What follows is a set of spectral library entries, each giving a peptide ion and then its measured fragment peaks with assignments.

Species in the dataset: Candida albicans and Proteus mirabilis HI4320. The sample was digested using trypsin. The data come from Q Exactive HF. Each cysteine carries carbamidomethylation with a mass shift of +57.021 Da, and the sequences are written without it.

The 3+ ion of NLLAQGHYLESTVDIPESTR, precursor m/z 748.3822
589.294=999 [y5]|200.139=888 [a2]|702.377=517 [y6]|817.406=422 [y7]|228.134=370 [b2]|341.219=276 [b3]|363.199=250 [y3]|175.119=191 [y1]
183.113=183 [internal TV-18]|572.269=152 [y5-17]|155.118=143|670.328=135|529.256=116|912.458=111|916.474=107 [y8]|492.240=106 [y4]
136.076=101 [imm(Y)]|195.087=92 [internal GH]|251.150=90|1104.553=88 [y10]|358.150=83 [internal GHY]|141.102=80|799.372=79|244.164=79
394.181=71 [internal AQGH]|897.469=71 [b8]|227.103=70 [internal PE]|557.245=69|316.147=65|295.151=64 [y5^2]|173.128=63 [internal TV-28]|1346.672=61 [y12]
1199.571=61|479.274=60|734.389=59 [b7]|167.092=55 [internal GH-28]|282.181=54|1233.585=54 [y11]|1010.535=54 [b9]|201.123=54 [internal TV]
783.411=52|642.334=52|507.267=52|1509.725=51 [y13]|600.282=51|314.135=49 [internal PES]|718.371=48|199.107=47 [internal PE-28]
301.129=47 [internal HY]|1139.575=46 [b10]|189.087=45 [internal ST]|138.092=45|471.235=45 [internal GHYL]|1017.512=44 [y9]|722.378=44|323.207=42 [b3-18]
366.189=41|1069.511=41|1084.531=41|147.113=40|249.160=39|234.124=39|951.439=39|898.448=38
How sure: very strong